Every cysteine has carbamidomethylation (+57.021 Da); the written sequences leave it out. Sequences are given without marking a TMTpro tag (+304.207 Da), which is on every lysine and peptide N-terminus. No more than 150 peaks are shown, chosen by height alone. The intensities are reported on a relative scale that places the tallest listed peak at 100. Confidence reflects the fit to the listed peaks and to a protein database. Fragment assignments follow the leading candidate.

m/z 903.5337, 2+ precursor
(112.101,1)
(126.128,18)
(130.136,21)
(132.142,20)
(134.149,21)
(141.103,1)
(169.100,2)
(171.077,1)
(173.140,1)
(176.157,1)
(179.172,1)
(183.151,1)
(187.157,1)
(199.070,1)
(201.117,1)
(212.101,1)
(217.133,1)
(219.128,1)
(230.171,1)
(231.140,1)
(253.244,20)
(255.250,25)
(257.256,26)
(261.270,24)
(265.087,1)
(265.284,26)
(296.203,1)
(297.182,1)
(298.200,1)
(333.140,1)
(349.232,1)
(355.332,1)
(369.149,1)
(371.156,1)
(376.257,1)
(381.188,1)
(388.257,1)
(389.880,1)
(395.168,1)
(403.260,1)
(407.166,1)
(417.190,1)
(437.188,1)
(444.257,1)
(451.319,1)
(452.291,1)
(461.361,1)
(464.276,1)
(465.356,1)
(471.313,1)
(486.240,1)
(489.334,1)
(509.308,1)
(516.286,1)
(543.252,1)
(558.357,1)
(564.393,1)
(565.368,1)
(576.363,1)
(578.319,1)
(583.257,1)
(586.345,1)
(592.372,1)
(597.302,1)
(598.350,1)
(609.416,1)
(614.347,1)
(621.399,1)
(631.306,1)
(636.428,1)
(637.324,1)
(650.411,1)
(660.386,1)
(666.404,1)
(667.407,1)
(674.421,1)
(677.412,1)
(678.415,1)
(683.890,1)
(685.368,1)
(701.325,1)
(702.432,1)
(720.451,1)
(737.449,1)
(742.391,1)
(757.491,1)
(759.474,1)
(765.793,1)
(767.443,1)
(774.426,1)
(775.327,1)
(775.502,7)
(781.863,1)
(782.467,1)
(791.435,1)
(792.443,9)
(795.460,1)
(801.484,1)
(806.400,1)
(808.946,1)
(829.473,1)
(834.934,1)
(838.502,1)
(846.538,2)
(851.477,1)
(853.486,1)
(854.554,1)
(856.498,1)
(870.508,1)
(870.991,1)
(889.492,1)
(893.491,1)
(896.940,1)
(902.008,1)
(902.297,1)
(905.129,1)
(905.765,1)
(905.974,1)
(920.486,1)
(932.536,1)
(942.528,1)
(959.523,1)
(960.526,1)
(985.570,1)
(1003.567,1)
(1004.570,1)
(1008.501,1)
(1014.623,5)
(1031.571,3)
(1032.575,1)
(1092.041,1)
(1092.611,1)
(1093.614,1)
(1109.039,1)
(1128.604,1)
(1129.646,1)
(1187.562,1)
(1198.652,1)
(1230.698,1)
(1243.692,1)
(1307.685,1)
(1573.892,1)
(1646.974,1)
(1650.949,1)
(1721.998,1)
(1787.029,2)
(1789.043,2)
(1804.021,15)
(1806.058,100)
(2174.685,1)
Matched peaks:
mz,ion
451.32,y1
775.50,y4
846.54,y5
1014.62,y7
1129.65,y8
1230.70,y9
376.26,b1
489.33,b2
576.36,b3
677.41,b4
792.44,b5
889.49,b6
1031.57,b8
757.49,y4-H2O
558.36,b3-H2O
774.43,b5-H2O
942.53,b7-H2O
1806.06,precursor
126.13,tag reporter
130.14,tag reporter
132.14,tag reporter
134.15,tag reporter
678.42,b4 M+1
1032.58,b8 M+1
Ranking:
#1 ALSTDPAAPNLK, 90%
Mods: only the fixed ones
Formula: C68[13C]14H138N16[15N]4O24
Theoretical neutral mass: 1805.0544 Da
Intensity explained: 55%
Cleavages seen: 9 of 11
Order taken from the database: P9-L11

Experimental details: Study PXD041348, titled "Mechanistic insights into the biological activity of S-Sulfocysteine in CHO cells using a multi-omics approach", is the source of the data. Origin (species): Cricetulus griseus. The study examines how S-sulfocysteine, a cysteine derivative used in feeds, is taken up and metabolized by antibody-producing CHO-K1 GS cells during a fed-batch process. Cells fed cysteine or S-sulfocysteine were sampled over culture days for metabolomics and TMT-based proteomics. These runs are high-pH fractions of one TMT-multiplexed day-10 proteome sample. The sample: run type: fraction series; strain: CHO-K1 GS; material: cells; extract: tryptic peptides, high pH reversed-phase fraction; fraction: fraction 3. Protease used: trypsin. Measurements were performed with timsTOF Pro as the instrument.